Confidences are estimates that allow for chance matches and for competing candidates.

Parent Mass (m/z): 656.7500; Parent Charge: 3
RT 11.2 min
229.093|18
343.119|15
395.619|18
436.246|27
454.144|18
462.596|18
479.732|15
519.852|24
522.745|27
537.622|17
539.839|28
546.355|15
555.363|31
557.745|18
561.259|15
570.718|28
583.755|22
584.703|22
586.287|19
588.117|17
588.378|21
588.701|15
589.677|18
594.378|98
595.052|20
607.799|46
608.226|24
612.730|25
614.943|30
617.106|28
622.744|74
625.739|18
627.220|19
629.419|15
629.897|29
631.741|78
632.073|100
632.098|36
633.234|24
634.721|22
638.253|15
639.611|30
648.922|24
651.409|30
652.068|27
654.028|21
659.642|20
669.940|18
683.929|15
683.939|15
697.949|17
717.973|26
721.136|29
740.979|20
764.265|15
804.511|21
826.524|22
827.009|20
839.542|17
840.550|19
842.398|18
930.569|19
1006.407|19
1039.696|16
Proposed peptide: RIAKLEKAKAKELATKLG
Assignment confidence: good
PTMs: none
Calculated mass: 1967.2255 Da
Precursor mass error: +1.3 ppm
Matched intensity: 9%
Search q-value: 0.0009
From protein: Large ribosomal subunit protein eL8 (Rpl7a, P12970)
What each peak is: b9++ 519.852; b10-H2O++ 546.355; b10++ 555.363; b12++ 683.929; b15++ 826.524; b7 839.542; y9 930.569

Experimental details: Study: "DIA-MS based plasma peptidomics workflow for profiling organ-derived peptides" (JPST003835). The sample was sourced from Mus musculus. Conditions of this sample: material: liver; extract: endogenous peptide extract. Note that the peptides were measured with no protease digestion. Instrument: timsTOF HT.